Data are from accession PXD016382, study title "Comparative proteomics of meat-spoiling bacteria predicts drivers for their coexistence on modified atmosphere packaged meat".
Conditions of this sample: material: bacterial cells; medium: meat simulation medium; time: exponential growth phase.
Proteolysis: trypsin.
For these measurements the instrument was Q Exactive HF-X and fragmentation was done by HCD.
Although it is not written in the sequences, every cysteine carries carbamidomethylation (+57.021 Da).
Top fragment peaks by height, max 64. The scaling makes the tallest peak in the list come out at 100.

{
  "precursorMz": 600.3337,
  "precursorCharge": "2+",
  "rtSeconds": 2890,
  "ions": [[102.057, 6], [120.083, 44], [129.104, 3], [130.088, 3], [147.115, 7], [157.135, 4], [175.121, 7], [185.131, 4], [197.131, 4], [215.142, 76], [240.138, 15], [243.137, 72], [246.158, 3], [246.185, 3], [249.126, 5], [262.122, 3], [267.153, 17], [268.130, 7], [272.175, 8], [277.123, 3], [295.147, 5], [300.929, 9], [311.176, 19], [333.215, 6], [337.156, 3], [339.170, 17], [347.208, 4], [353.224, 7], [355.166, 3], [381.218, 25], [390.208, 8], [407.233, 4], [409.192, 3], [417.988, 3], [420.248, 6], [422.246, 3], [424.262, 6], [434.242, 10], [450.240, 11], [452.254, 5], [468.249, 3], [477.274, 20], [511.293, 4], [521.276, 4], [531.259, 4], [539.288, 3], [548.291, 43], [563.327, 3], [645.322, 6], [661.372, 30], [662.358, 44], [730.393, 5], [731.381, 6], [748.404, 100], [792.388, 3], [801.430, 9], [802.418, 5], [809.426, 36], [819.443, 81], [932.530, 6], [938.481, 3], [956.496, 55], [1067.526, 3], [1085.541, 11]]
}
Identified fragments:
175.121: y1+
240.138: a3+
246.158: y2+
268.130: b3+
347.208: y3+
353.224: a4+
381.218: b4+
424.262: a5+
434.242: y4+
452.254: b5+
511.293: a6+
521.276: b6-H2O+
531.259: y5-NH3+
539.288: b6+
548.291: y5+
661.372: y6+
730.393: y7-H2O+
731.381: y7-NH3+
748.404: y7+
801.430: y8-H2O+
802.418: y8-NH3+
819.443: y8+
932.530: y9+
Best hit: N(-17.03)GLLASLNSTAR
Assignment confidence: likely, 70%
Precursor neutral mass: 1198.653 Da